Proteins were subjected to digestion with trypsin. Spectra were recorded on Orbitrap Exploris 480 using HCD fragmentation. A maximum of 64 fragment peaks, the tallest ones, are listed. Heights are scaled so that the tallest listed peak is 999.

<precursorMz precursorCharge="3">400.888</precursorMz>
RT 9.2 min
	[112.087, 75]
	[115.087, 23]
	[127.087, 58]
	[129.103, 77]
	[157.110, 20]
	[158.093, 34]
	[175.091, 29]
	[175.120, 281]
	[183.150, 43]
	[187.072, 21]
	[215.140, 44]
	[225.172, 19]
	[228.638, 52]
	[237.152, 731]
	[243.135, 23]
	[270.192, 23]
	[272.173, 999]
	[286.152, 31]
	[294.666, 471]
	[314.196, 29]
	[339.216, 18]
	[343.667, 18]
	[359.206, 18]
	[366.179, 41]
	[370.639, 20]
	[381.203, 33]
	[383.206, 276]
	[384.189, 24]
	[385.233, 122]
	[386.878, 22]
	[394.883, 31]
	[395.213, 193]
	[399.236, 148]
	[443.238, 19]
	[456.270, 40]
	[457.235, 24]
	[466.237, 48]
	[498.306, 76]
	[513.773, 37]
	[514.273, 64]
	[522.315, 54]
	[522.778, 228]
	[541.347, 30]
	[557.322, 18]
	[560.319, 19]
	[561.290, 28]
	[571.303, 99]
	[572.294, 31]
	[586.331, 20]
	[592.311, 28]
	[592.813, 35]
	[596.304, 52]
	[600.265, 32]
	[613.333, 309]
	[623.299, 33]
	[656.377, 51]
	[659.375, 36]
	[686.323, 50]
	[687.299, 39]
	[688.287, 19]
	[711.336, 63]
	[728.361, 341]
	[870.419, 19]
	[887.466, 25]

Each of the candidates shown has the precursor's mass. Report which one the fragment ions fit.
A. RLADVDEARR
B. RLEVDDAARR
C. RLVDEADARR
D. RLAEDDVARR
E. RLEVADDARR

Option B. Matched fragment ions of the b and y series: 6 for A, 11 for B, 8 for C, 6 for D and 8 for E.

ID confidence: 99%
What each peak is: y1 at 175.120, y4++ at 237.152, y5++ at 294.666, y8++ at 466.237, y9++ at 522.778, b2 at 270.192, b3 at 399.236, b4 at 498.306, b5 at 613.333, b6 at 728.361, b9++ at 513.773, y1-H2O at 157.110, y1-NH3 at 158.093, y2-NH3 at 314.196, y3-NH3 at 385.233, y4-NH3 at 456.270, y4-NH3++ at 228.638, y5-NH3 at 571.303, y5-NH3++ at 286.152, y6-NH3 at 686.323, y6-NH3++ at 343.667, y8-H2O++ at 457.235, b2-NH3++ at 127.087, b5-NH3 at 596.304, b6-NH3 at 711.336, prec-H2O+++ at 394.883, prec-NH3+++ at 395.213, internal DA at 187.072, internal LE-CO at 215.140, internal LE at 243.135, immonium R-NH3 at 112.087